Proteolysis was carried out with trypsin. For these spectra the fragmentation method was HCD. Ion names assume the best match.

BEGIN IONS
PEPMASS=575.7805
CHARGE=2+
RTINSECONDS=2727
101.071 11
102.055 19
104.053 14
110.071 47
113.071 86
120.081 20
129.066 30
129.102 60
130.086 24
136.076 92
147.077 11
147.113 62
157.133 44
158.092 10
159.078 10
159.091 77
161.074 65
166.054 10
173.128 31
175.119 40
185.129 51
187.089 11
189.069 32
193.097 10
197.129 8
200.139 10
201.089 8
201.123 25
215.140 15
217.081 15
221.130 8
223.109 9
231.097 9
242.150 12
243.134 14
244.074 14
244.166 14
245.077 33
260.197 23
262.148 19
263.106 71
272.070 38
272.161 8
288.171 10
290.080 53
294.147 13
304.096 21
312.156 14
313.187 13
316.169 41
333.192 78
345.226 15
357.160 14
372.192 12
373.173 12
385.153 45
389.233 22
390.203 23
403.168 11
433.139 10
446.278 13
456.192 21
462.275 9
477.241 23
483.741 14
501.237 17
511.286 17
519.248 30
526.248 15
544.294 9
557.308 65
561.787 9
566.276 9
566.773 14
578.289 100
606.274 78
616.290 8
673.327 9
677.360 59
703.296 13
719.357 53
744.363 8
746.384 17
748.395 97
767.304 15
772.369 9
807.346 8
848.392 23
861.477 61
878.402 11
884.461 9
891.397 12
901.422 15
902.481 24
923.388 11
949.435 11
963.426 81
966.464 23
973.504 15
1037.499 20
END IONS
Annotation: 175.12 -> y1 | 477.24 -> y5 | 578.29 -> y6 | 677.36 -> y7 | 748.40 -> y8 | 861.48 -> y9 | 290.08 -> b2 | 403.17 -> b3 | 158.09 -> y1-NH3 | 272.07 -> b2-H2O | 385.15 -> b3-H2O | 456.19 -> b4-H2O | 102.06 -> a1 | 566.77 -> parent-H2O 2+ | 272.16 -> internal AVT
Peptide call: EC[Carbamidomethyl]IAVTSASGR
Posterior probability: 0.99
PTMs: carbamidomethylation on C2; Share of listed intensity explained: 22%; Bonds covered: 6 of 10; Order not shown by the fragments: E1-C2, S7-G10